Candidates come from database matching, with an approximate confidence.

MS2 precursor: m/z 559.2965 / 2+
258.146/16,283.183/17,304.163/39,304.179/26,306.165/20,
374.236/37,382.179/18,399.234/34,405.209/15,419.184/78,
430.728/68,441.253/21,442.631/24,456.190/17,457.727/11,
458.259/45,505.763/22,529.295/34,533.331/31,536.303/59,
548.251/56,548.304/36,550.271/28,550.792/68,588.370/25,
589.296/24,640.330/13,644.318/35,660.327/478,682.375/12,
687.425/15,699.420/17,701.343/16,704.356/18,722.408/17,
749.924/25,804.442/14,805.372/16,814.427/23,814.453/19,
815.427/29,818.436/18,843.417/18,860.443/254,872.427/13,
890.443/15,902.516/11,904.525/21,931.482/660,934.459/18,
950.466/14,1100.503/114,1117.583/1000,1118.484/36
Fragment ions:
parent: 1117.583
y7: 931.482
y5: 660.327
y6: 860.443
y3: 419.184
y6²⁺: 430.728
b4: 458.259
y2: 304.163
b7: 814.427
y6-NH3: 843.417
b3: 258.146
b6-NH3: 682.375
y7-NH3²⁺: 457.727
Call: SVAK[Lactyl]LQDER
Probability correct: 0.75
Alternatives: none found

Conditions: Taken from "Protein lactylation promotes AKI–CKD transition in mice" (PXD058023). Taxonomy: Mus musculus. Sample conditions: material: kidney. Enzyme: trypsin. Instrument | timsTOF Pro. Peaks come from MaxQuant's processed lists, in which most multiply charged fragments are given as 1+.